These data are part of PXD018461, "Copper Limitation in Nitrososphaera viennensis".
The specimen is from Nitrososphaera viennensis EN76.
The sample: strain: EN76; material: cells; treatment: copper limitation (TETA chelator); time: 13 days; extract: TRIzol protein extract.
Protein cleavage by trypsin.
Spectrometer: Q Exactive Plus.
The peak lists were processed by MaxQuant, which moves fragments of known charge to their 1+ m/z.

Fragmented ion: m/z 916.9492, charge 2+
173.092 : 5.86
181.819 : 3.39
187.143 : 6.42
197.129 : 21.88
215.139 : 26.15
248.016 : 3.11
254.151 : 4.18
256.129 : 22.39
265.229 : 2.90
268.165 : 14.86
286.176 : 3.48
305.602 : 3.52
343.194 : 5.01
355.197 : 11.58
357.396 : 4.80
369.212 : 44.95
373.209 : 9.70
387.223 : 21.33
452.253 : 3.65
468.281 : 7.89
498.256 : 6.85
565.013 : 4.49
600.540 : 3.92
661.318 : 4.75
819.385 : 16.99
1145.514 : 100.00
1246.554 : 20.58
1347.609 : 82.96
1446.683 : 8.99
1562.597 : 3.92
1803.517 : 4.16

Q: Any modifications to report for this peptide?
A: The answer is no.

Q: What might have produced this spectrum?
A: ITATVTTPNDGTYSTYK
Assignment confidence: almost certain

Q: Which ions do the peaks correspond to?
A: 498.256 (y4); 661.318 (y5); 819.385 (y7); 1145.514 (y10); 1246.554 (y11); 1347.609 (y12); 1446.683 (y13); 215.139 (b2); 286.176 (b3); 387.223 (b4); 197.129 (b2-H2O); 268.165 (b3-H2O); 369.212 (b4-H2O); 468.281 (b5-H2O); 187.143 (a2); 173.092 (internal TA); 373.209 (internal TATV)

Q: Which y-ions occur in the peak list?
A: y4, y5, y7, y10, y11, y12 and y13.